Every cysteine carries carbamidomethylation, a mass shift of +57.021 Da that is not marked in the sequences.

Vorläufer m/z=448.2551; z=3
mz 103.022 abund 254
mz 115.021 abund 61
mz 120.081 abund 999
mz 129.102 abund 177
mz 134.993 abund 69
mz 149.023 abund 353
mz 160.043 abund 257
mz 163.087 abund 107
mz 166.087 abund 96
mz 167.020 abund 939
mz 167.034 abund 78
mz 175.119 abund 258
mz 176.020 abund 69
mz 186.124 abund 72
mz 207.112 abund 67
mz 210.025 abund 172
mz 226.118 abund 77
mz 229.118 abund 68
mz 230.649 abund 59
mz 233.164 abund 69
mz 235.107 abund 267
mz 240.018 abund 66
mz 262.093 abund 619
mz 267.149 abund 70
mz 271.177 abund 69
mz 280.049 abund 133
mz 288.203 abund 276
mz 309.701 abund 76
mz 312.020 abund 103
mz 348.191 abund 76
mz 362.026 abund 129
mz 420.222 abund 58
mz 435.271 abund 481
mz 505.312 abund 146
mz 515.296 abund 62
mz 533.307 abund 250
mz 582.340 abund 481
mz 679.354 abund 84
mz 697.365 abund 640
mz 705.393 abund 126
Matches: {"GKSFLLDFFLR": "secure"}
Modifications: none | Formula: C66H99N15O15 | Cleavages seen: 8 of 10 | Observed mass: 1341.743 Da
Fragment annotation: y1 (175.119) | y2 (288.203) | y3 (435.271) | y4 (582.340) | y5 (697.365) | b2 (186.124) | b4 (420.222) | b5 (533.307) | y2-NH3 (271.177) | y5-H2O (679.354) | b5-H2O (515.296) | a5 (505.312) | internal SF-CO (207.112) | internal LD (229.118) | internal SF (235.107) | internal SFL (348.191) | immonium F (120.081)

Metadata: This one is from Nematostella vectensis. Protease for the digest: trypsin. Mass spectrometer used: Q Exactive. Fragment peaks have been charge-reduced to 1+ wherever their charge could be determined.